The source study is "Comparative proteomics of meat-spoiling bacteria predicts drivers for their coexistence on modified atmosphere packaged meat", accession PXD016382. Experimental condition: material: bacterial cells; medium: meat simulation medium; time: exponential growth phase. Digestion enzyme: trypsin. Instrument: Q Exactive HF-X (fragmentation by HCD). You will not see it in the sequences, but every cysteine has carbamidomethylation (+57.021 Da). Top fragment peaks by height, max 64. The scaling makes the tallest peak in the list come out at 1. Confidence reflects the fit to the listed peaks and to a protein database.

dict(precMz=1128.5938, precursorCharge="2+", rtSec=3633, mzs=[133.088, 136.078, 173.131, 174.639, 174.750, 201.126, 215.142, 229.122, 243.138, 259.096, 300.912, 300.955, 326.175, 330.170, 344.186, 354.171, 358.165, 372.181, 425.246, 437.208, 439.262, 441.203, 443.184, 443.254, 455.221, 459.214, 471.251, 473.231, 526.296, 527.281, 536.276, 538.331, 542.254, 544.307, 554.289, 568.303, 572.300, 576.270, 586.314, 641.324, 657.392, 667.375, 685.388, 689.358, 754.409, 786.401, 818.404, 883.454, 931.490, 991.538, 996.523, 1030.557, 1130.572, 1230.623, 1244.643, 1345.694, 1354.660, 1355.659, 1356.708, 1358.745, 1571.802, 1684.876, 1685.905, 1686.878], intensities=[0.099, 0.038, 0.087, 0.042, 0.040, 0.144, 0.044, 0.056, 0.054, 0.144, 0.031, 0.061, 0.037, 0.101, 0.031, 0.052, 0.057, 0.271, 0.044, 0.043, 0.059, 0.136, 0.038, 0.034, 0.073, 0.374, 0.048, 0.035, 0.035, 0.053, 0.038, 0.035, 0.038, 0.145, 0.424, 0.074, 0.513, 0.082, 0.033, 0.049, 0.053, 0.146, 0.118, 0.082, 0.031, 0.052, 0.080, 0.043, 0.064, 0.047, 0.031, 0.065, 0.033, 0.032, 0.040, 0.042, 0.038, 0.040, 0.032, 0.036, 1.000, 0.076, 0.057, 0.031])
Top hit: TVEELIPETDVVIELGGEDAK [firm]
PTMs: none
Formula: C98H162N22O38
Calculated monoisotopic mass: 2255.1420 Da
Matched intensity: 77%
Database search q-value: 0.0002
Protein: Acyl-CoA dehydratase activase-related protein (RAK27_08975, A0AAW9JT65)
Position in protein: 89-109
Protein's organism: Carnobacterium maltaromaticum
Order taken from the database: T1-V2, P7-E8, D10-V11, G16-K21
Peak labels: y6 576.270; y7 689.358; y8 818.404; y9 931.490; y10 1030.557; y12 1244.643; y13 1345.694; y15 1571.802; y15^2+ 786.401; y16 1684.876; b2 201.126; b3 330.170; b4 459.214; b5 572.300; b6 685.388; b4-18 441.203; b5-18 554.289; b6-18 667.375; a2 173.131; a5 544.307; a6 657.392; EL-28 internal 215.142; VE internal 229.122; EL internal 243.138; EE internal 259.096; EEL-18 internal 354.171; VEE internal 358.165; EEL internal 372.181; PETD internal 443.184; VEEL internal 471.251; PETDV internal 542.254; PETDVV internal 641.324